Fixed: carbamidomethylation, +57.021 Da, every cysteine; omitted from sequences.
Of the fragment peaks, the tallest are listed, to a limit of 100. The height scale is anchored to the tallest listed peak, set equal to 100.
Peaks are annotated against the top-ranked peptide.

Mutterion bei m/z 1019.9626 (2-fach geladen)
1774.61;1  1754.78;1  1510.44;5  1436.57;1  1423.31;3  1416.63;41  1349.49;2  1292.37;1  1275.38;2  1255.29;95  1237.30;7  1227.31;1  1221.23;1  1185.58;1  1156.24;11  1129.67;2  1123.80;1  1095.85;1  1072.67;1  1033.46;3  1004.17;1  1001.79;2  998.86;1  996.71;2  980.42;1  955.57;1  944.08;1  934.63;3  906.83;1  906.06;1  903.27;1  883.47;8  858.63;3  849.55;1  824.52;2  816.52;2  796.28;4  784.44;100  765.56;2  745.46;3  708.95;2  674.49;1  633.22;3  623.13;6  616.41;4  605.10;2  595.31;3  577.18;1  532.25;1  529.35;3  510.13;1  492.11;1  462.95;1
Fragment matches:
ion	m/z
y4	529.35
a5	595.31
y5	616.41
b5	623.13
y7	784.44
y8	883.47
b9	1156.24
b10-H2O	1237.30
b10	1255.29
y12	1416.63
b13	1510.44
Candidate peptides:
* AYCDIPCYLVPASPCPR - near certain, 99%
Modifications: only the fixed ones
Error: -0.2 ppm
Bond coverage: 5 of 16
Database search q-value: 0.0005
Species: Nephila pilipes
Cleavage: one end was not made by the enzyme

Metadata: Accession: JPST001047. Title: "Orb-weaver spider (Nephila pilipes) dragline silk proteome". The origin of the sample is Nephila pilipes. Conditions of this sample: material: dragline silk. For digestion, trypsin was used. Recorded on LTQ Orbitrap. The fragment scans are low resolution (about ±0.5 m/z).